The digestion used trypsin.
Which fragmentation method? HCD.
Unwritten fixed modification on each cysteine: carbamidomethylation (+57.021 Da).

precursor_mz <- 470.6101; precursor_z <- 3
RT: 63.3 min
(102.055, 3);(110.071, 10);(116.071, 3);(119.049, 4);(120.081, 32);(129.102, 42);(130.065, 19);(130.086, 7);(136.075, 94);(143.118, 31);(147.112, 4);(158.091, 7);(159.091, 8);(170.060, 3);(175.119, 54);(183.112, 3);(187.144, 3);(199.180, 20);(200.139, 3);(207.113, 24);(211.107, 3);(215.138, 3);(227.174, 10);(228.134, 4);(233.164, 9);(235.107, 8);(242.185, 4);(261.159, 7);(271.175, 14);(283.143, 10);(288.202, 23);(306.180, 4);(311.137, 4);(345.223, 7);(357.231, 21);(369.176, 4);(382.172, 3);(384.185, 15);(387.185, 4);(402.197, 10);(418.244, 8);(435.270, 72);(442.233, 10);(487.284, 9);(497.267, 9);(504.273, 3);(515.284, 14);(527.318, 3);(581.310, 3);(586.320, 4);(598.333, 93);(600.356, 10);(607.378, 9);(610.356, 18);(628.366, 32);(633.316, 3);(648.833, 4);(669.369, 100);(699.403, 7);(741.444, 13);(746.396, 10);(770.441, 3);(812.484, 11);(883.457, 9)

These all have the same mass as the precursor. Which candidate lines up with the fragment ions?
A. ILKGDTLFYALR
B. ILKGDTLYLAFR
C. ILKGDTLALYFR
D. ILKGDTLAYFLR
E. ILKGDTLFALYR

D
A count of matched b and y ions gives 7 for A, 6 for B, 8 for C, 10 for D and 6 for E.

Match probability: 0.99
Labelled peaks:
  120.081 F immonium
  136.075 Y immonium
  158.091 y1-NH3
  175.119 y1
  187.144 internal TL-CO
  199.180 a2
  207.113 internal AY-CO
  215.138 internal TL
  227.174 b2
  233.164 internal FL-CO
  235.107 internal AY
  242.185 internal LK
  261.159 internal FL
  271.175 y2-NH3
  283.143 internal YF-CO
  288.202 y2
  311.137 internal YF
  382.172 internal AYF
  387.185 internal GDTL
  402.197 internal KGDT
  418.244 y3-NH3
  435.270 y3
  527.318 b5
  581.310 y4-NH3
  598.333 y4
  610.356 b6-H2O
  628.366 b6
  669.369 y5
  741.444 b7
  812.484 b8